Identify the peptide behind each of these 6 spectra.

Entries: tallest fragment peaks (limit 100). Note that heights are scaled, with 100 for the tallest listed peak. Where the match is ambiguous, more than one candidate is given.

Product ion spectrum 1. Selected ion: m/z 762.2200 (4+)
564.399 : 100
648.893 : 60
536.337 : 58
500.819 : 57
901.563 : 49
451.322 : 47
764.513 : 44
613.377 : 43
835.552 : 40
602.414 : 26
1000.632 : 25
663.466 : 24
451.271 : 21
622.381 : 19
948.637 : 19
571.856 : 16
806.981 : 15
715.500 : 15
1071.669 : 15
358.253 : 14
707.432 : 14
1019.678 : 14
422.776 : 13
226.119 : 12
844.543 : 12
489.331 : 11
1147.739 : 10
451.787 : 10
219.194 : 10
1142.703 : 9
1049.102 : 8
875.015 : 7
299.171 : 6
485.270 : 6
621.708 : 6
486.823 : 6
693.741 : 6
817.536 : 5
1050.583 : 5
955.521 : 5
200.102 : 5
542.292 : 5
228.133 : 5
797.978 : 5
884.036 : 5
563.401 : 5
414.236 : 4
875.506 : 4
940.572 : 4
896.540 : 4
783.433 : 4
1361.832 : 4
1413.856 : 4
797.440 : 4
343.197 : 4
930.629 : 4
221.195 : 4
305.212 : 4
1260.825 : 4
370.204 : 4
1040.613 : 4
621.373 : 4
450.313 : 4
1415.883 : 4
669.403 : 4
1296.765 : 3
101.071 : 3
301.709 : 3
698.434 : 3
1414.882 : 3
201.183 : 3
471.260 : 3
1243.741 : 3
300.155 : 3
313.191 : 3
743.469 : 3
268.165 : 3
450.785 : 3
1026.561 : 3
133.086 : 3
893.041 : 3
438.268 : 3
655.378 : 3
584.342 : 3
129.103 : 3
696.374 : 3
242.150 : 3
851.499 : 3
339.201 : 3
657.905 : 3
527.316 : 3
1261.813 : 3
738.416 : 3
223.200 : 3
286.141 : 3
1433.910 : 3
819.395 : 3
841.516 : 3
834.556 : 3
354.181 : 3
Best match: [+304.2054]-AIIIEGVAATAVQAATLQALATVLK[+304.2054] isolated at M+1
Posterior probability: 99%
Modifications: an iTRAQ 8-plex tag on the N-terminus and an iTRAQ 8-plex tag on K25; Observed mass: 3044.851 Da (M+1 peak)
Annotated peaks: 451.322 -> y1, 564.399 -> y2, 663.466 -> y3, 764.513 -> y4, 835.552 -> y5, 948.637 -> y6, 1019.678 -> y7, 1147.739 -> y8, 1260.825 -> y9, 489.331 -> b2, 602.414 -> b3, 715.500 -> b4, 844.543 -> b5, 901.563 -> b6, 1000.632 -> b7, 1071.669 -> b8, 1142.703 -> b9, 1243.741 -> b10, 1413.856 -> b12, 817.536 -> y5-H2O, 930.629 -> y6-H2O, 1414.882 -> y11-H2O, 1415.883 -> y11-NH3, 743.469 -> y12-H2O 2+, 893.041 -> y15-NH3 2+, 1296.765 -> b11-H2O, 200.102 -> int(QA), 228.133 -> int(VQ), 242.150 -> int(LQ), 286.141 -> int(EGV), 299.171 -> int(AVQ), 300.155 -> int(IEG), 343.197 -> int(TLQ), 414.236 -> int(ATLQ), 101.071 -> immonium Q, 305.212 -> tag ion

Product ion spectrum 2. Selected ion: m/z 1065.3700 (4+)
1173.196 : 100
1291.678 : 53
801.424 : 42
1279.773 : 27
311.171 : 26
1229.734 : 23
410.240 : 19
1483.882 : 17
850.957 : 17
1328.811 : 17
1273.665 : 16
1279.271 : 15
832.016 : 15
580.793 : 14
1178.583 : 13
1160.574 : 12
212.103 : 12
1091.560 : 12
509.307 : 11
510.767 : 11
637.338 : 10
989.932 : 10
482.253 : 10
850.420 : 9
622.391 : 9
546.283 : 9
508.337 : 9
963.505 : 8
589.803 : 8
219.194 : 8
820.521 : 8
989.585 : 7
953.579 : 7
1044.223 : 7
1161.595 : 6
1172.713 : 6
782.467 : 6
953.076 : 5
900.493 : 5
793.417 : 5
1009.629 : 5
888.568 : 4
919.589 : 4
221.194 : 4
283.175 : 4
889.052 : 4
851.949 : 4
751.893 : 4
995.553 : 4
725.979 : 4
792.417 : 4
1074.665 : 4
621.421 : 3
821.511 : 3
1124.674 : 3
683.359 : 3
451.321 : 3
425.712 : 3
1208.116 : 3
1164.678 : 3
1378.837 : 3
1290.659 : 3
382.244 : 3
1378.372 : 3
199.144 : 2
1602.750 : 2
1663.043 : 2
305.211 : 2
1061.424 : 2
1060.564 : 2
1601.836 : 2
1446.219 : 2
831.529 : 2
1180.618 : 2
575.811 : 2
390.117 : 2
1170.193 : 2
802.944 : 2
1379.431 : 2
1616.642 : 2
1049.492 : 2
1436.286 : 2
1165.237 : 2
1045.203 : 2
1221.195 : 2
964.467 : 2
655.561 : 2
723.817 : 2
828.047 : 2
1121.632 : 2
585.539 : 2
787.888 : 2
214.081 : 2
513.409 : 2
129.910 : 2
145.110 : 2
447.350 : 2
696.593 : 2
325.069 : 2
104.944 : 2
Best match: [+304.2054]-NESSQLGASLPNVVVLPTELELPDK[+304.2054]VVGAALGK[+304.2054] isolated at M+1
Posterior probability: 99%
Modifications: an iTRAQ 8-plex tag on the N-terminus, an iTRAQ 8-plex tag on K25 and an iTRAQ 8-plex tag on K33; Observed mass: 4257.451 Da (M+1 peak)
Annotated peaks: 451.321 -> y1, 508.337 -> y2, 621.421 -> y3, 820.521 -> y6, 919.589 -> y7, 725.979 -> y9 2+, 1663.043 -> y11, 832.016 -> y11 2+, 888.568 -> y12 2+, 953.076 -> y13 2+, 1009.629 -> y14 2+, 1124.674 -> y16 2+, 1173.196 -> y17 2+, 782.467 -> y17 3+, 1229.734 -> y18 2+, 1279.271 -> y19 2+, 1328.811 -> y20 2+, 1483.882 -> y23 2+, 989.585 -> y23 3+, 850.420 -> b5, 963.505 -> b6, 1091.560 -> b8, 1178.583 -> b9, 1291.678 -> b10, 1601.836 -> b13, 1164.678 -> y17-NH3 2+, 1160.574 -> b9-H2O, 1273.665 -> b10-H2O, 199.144 -> int(VV), 212.103 -> int(PN), 311.171 -> int(PNV), 410.240 -> int(PNVV), 509.307 -> int(PNVVV), 622.391 -> int(PNVVVL), 683.359 -> int(PTELEL), 305.211 -> tag ion, 953.579 -> y13 2+ isotope, 1279.773 -> y19 2+ isotope

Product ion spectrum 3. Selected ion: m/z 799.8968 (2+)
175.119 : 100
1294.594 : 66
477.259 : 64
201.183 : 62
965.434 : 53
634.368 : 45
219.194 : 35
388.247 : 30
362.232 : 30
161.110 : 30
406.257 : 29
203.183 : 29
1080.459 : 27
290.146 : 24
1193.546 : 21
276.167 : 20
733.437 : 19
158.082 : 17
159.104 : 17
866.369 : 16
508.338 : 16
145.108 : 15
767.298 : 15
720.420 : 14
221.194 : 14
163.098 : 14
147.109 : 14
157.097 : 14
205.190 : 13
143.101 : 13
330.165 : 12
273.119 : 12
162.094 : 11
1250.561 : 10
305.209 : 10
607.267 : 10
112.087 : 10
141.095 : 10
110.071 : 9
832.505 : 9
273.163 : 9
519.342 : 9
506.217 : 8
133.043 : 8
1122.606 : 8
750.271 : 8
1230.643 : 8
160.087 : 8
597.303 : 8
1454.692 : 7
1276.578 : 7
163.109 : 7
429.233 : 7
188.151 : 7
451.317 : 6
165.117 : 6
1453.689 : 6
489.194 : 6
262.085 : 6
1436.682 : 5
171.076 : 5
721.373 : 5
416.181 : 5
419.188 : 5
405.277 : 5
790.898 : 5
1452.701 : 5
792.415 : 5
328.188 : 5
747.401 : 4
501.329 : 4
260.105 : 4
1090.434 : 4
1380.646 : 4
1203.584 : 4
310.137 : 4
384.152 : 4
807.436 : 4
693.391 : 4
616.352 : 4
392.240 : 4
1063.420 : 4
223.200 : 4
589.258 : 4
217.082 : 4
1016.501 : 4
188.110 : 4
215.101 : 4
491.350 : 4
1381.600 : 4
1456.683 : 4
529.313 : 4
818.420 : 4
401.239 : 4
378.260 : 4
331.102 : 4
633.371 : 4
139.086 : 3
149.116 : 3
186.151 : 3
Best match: [+304.2054]-TIDVVC[+57.0215]TSEN[+0.9840]R
Posterior probability: 99%
Modifications: an iTRAQ 8-plex tag on the N-terminus, carbamidomethylation on C6 and deamidation on N10; Error: -8.4 ppm; Observed mass: 1597.779 Da
Annotated peaks: 175.119 -> y1, 290.146 -> y2, 419.188 -> y3, 506.217 -> y4, 607.267 -> y5, 767.298 -> y6, 384.152 -> y6 2+, 866.369 -> y7, 965.434 -> y8, 1080.459 -> y9, 1193.546 -> y10, 406.257 -> b1, 519.342 -> b2, 634.368 -> b3, 733.437 -> b4, 832.505 -> b5, 273.119 -> y2-NH3, 489.194 -> y4-NH3, 589.258 -> y5-H2O, 750.271 -> y6-NH3, 501.329 -> b2-H2O, 616.352 -> b3-H2O, 378.260 -> a1, 491.350 -> a2, 790.898 -> prec-H2O 2+, 328.188 -> int(IDV), 112.087 -> immonium R-NH3, 133.043 -> immonium C(cam)

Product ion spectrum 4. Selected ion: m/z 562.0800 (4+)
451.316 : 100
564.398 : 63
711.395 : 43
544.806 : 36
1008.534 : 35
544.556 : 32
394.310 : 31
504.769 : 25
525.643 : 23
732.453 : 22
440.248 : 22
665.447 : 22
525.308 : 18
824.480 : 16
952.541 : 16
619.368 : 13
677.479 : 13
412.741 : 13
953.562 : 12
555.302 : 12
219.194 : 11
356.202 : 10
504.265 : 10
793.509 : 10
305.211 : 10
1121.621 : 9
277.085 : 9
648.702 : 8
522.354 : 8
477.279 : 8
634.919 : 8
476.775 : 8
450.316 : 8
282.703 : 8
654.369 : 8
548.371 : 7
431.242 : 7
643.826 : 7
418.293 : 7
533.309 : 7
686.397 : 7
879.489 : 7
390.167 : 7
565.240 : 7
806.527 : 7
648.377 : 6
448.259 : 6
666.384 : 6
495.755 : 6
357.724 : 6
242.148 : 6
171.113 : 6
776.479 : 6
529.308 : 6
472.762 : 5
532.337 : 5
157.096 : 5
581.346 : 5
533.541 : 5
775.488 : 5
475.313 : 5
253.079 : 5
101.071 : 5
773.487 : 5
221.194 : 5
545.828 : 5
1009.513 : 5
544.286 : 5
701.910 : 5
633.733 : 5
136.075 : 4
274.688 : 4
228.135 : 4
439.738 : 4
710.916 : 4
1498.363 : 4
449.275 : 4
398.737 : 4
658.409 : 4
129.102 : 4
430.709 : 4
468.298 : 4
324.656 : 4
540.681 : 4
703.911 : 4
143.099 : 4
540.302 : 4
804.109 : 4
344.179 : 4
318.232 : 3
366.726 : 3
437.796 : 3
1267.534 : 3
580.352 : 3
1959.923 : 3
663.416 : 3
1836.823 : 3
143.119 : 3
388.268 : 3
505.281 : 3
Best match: [+304.2054]-SYVGLAGLATDVQTLK[+304.2054] isolated at M+1
Posterior probability: 99%
Modifications: an iTRAQ 8-plex tag on the N-terminus and an iTRAQ 8-plex tag on K16; Observed mass: 2244.291 Da (M+1 peak)
Annotated peaks: 451.316 -> y1, 564.398 -> y2, 282.703 -> y2 2+, 665.447 -> y3, 793.509 -> y4, 710.916 -> y11 2+, 555.302 -> b2, 654.369 -> b3, 711.395 -> b4, 824.480 -> b5, 952.541 -> b7, 775.488 -> y4-H2O, 776.479 -> y4-NH3, 545.828 -> y7-H2O 2+, 581.346 -> y8-H2O 2+, 666.384 -> y10-H2O 2+, 701.910 -> y11-H2O 2+, 242.148 -> int(GLA), 101.071 -> immonium Q, 136.075 -> immonium Y, 305.211 -> tag ion

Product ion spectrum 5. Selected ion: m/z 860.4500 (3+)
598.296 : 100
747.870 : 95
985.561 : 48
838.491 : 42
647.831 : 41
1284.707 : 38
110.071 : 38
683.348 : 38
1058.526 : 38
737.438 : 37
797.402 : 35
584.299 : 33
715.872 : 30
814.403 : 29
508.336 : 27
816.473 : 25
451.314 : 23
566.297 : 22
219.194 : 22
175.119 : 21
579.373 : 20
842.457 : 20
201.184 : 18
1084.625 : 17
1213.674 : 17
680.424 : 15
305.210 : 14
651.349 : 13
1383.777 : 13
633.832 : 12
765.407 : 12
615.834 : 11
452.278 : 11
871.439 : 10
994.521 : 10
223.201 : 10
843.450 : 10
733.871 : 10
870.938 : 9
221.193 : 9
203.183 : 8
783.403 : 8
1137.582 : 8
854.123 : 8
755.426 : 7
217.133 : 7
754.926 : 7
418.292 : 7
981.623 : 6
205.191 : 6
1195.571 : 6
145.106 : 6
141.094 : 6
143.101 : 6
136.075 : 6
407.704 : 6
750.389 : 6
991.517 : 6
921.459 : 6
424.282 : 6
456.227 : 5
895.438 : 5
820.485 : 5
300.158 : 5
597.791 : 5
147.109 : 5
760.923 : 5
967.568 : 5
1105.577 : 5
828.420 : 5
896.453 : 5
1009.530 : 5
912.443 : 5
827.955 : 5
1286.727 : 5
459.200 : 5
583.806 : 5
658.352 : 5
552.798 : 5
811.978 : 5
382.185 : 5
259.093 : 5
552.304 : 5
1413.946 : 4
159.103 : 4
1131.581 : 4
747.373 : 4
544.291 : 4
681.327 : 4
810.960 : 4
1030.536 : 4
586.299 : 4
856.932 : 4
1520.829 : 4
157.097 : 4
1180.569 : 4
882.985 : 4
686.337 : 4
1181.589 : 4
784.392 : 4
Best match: [+304.2054]-FM[+15.9949]SQPFHVAEVFTGTAGK[+304.2054] isolated at M+1
Posterior probability: 99%
Modifications: an iTRAQ 8-plex tag on the N-terminus, oxidation on M2 and an iTRAQ 8-plex tag on K18; Observed mass: 2578.328 Da (M+1 peak)
Annotated peaks: 451.314 -> y1, 508.336 -> y2, 579.373 -> y3, 680.424 -> y4, 737.438 -> y5, 838.491 -> y6, 985.561 -> y7, 1084.625 -> y8, 1213.674 -> y9, 1284.707 -> y10, 1383.777 -> y11, 1520.829 -> y12, 760.923 -> y12 2+, 882.985 -> y14 2+, 452.278 -> b1, 686.337 -> b3, 814.403 -> b4, 1058.526 -> b6, 1195.571 -> b7, 598.296 -> b7 2+, 647.831 -> b8 2+, 683.348 -> b9 2+, 747.870 -> b10 2+, 797.402 -> b11 2+, 870.938 -> b12 2+, 921.459 -> b13 2+, 820.485 -> y6-H2O, 994.521 -> b6-CH4SO, 1131.581 -> b7-CH4SO, 912.443 -> b13-H2O 2+, 424.282 -> a1, 658.352 -> a3, 1030.536 -> a6, 854.123 -> prec-H2O 3+, 382.185 -> int(PFH), 110.071 -> immonium H, 305.210 -> tag ion, 871.439 -> b12 2+ isotope

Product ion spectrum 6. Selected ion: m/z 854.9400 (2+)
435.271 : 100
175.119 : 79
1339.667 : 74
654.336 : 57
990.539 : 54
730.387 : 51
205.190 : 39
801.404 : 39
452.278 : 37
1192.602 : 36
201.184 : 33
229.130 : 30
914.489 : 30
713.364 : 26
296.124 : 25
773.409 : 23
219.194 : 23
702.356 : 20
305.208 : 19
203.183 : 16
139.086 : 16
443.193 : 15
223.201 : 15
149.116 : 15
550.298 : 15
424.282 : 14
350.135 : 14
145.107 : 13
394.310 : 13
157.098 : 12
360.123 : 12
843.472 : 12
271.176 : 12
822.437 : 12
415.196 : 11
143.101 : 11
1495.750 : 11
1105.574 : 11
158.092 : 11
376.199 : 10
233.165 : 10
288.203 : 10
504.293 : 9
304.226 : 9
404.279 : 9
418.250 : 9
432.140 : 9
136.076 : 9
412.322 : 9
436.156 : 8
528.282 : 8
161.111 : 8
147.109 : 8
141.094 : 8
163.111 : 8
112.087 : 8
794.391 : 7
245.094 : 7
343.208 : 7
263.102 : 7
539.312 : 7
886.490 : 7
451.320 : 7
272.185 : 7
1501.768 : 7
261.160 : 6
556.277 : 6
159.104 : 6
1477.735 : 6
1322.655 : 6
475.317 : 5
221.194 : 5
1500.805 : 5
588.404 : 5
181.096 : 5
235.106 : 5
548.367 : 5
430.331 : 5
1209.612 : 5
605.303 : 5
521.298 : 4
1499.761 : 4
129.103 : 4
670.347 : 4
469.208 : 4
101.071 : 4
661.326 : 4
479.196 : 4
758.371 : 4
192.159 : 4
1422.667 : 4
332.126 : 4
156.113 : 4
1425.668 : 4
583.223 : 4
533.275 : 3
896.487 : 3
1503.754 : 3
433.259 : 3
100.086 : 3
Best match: [+304.2054]-FSDFLPM[+15.9949]DFLR isolated at M+1
Posterior probability: 90%
Next best: [+304.2054]-FSDFLP[+15.9949]MDFLR isolated at M+1 (confidence 5%)
Modifications: an iTRAQ 8-plex tag on the N-terminus and oxidation on M7; Observed mass: 1707.865 Da (M+1 peak)
Annotated peaks, taking the likeliest candidate: 175.119 -> y1, 288.203 -> y2, 435.271 -> y3, 550.298 -> y4, 794.391 -> y6, 452.278 -> b1, 539.312 -> b2, 654.336 -> b3, 801.404 -> b4, 914.489 -> b5, 158.092 -> y1-NH3, 271.176 -> y2-NH3, 418.250 -> y3-NH3, 533.275 -> y4-NH3, 730.387 -> y6-CH4SO, 843.472 -> y7-CH4SO, 990.539 -> y8-CH4SO, 1192.602 -> y10-CH4SO, 521.298 -> b2-H2O, 896.487 -> b5-H2O, 1209.612 -> b8-CH4SO, 424.282 -> a1, 773.409 -> a4, 886.490 -> a5, 822.437 -> prec-CH4SO 2+, 332.126 -> int(SDF-H2O), 350.135 -> int(SDF), 360.123 -> int(PM[+15.9949]D), 112.087 -> immonium R-NH3

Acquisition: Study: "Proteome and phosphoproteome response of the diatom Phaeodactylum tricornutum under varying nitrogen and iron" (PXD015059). Derived from Phaeodactylum tricornutum. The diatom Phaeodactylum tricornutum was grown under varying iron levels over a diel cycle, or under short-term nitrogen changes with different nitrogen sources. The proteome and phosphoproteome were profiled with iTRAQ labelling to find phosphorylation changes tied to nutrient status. The peptides result from digestion with trypsin. Acquisition was done on LTQ Orbitrap Velos.